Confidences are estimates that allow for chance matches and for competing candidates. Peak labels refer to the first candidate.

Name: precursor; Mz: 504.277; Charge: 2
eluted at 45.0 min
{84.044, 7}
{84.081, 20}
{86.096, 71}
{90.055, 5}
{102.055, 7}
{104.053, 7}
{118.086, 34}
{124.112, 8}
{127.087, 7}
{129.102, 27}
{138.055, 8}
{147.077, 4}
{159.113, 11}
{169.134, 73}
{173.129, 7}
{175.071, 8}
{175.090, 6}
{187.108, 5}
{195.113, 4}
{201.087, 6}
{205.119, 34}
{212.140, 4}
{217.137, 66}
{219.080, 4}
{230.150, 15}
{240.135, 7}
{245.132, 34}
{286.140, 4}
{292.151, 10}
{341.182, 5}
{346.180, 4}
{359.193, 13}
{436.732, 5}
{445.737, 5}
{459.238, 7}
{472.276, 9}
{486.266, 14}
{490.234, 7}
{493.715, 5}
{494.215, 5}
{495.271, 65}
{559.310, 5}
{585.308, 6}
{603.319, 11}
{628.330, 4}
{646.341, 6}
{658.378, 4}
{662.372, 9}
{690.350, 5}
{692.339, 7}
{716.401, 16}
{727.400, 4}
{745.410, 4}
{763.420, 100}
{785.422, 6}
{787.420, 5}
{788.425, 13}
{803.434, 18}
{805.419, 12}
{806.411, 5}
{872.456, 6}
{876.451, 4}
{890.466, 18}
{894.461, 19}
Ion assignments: [(118.086, "y1 +V"), (205.119, "y2 +S"), (292.151, "y3 +S"), (662.372, "y6 +KEI"), (763.420, "y7 +T"), (894.461, "y8 +M"), (245.132, "b2 +LM"), (346.180, "b3 +T"), (603.319, "b5 +KE"), (716.401, "b6 +I"), (803.434, "b7 +S"), (890.466, "b8 +S"), (445.737, "b8^2"), (187.108, "y2-18"), (745.410, "y7-18"), (876.451, "y8-18"), (585.308, "b5-18"), (785.422, "b7-18"), (872.456, "b8-18"), (436.732, "b8-18^2"), (217.137, "a2"), (495.271, "p-18^2"), (147.077, "internal SS-28"), (175.071, "internal SS"), (212.140, "internal TK-18"), (230.150, "internal TK"), (341.182, "internal TKE-18"), (359.193, "internal TKE"), (472.276, "internal TKEI"), (490.234, "internal MTKE"), (84.044, "imm. E-18"), (84.081, "imm. K-17"), (86.096, "imm. L/I"), (102.055, "imm. E"), (104.053, "imm. M")]
Top hit: LMTKEISSV (secure, 99%)
Modified residues: none
Formula: C43H78N10O15S
Theoretical neutral mass: 1006.5369 Da
Bond coverage: 7 of 8
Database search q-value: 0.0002
Source protein: DNA-dependent protein kinase catalytic subunit (PRKDC, P78527)
Location: 3482-3490
Measured neutral mass: 1006.539 Da
Residues the ladder does not order: K4-E5

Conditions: organism=Homo sapiens. Sample details: run type: fraction series; strain: SK-N-MC expressing HLA-A*02:01; material: cells; health: Ewing sarcoma; treatment: interferon gamma; dose: 100 IU/mL; time: 24 h; extract: HLA class I peptides (bb7.2 immunoprecipitation); fraction: 5. There was no protease digestion in this experiment. The fragmentation method was HCD, and the measurements were made on Orbitrap Fusion.